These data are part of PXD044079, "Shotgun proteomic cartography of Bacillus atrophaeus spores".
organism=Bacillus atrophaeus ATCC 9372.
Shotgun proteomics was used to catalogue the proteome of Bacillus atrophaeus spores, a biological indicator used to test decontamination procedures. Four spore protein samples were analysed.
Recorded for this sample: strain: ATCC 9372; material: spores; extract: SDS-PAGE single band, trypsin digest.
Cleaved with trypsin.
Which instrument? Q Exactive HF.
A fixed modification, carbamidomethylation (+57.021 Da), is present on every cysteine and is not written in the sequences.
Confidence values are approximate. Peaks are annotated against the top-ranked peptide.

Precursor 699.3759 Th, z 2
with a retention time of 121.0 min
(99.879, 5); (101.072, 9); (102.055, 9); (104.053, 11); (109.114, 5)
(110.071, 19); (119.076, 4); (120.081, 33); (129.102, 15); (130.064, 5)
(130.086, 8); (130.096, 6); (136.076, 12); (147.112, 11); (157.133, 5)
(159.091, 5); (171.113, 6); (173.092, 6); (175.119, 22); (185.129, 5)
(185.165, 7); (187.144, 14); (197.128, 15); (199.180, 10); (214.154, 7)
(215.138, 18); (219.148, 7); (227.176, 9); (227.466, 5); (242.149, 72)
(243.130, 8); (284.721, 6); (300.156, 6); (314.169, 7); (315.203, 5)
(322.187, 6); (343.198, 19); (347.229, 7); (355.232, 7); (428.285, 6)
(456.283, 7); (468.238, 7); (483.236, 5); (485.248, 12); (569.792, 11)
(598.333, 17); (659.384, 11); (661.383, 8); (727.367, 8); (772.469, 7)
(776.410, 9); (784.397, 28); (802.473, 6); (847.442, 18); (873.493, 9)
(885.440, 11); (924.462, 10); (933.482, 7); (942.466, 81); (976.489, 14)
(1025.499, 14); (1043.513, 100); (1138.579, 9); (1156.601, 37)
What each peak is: 101.072 a_2, 102.055 imm. E, 120.081 imm. F, 136.076 imm. Y, 157.133 int. AI-CO, 175.119 y_1, 185.129 int. AI, 187.144 int. LT-CO, 197.128 int. LT-H2O, 199.180 int. IL-CO, 214.154 a_3, 215.138 int. LT, 227.176 int. IL, 242.149 b_3, 300.156 int. GEI, 322.187 y_2, 355.232 b_4, 428.285 a_5, 456.283 b_5, 485.248 y_3, 569.792 y_10-H2O^2+, 598.333 y_4, 784.397 y_6, 885.440 y_7, 924.462 y_8-H2O, 942.466 y_8, 1025.499 y_9-H2O, 1043.513 y_9, 1138.579 y_10-H2O, 1156.601 y_10
Putative IDs:
* GAILTGTGEIYFR (near certain)
Chemical formula: C64H100N16O19; Monoisotopic mass: 1396.7351 Da; Precursor mass error: +1.6 ppm; Intensity explained: 68%; From protein: Oligopeptide ABC transporter (Binding lipoprotein) (BATR1942_03350, A0ABM5LUU7); Position in protein: 528-540; Taxon: Bacillus atrophaeus